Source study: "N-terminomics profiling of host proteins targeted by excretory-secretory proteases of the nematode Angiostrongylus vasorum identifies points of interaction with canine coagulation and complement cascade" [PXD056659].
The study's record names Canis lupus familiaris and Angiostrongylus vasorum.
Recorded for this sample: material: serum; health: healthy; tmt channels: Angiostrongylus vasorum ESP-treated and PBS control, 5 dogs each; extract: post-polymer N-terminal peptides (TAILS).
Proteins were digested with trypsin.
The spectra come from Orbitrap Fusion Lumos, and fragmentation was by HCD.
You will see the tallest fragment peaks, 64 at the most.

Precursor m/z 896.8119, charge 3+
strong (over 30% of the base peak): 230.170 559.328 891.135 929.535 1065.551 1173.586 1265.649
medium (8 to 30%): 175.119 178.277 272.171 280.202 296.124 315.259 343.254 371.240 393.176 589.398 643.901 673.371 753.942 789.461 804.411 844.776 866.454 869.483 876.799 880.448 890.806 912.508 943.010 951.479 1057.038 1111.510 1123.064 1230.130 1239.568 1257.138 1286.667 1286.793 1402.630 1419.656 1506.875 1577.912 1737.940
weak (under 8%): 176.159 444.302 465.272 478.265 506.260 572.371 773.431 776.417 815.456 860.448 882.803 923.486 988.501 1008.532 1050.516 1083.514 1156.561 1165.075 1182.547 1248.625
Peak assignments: 175.119 is y1, 589.398 is y3, 929.535 is y6, 465.272 is y6^2, 1286.793 is y7, 643.901 is y7^2, 1506.875 is y9, 753.942 is y9^2, 1577.912 is y10, 789.461 is y10^2, 1737.940 is y11, 869.483 is y11^2, 943.010 is y12^2, 1008.532 is y13^2, 1065.551 is y14^2, 1123.064 is y15^2, 1173.586 is y16^2, 343.254 is b1, 444.302 is b2, 559.328 is b3, 673.371 is b4, 804.411 is b5, 951.479 is b6, 1111.510 is b7, 1182.547 is b8, 1239.568 is b9, 1402.630 is b10, 880.448 is b11^2, 1050.516 is b14^2, 572.371 is y3-17, 815.456 is y5-17, 912.508 is y6-17, 1057.038 is y14-17^2, 1165.075 is y16-17^2, 315.259 is a1, 776.417 is a5, 923.486 is a6, 1083.514 is a7, 890.806 is prec-18^3, 891.135 is prec-17^3, 230.170 is tag ion
Shortlist: {"(tmt)-ITDNMFC(cam)AGYK(tmt)PNEGK(tmt)R": "very strong"}
Mass error: +0.2 ppm | Matched intensity: 74% | Source protein: Prothrombin (F2, A0A8C0SEK6) | Protein positions: 558-574 | Residues the ladder does not order: P12-E14, G15-K16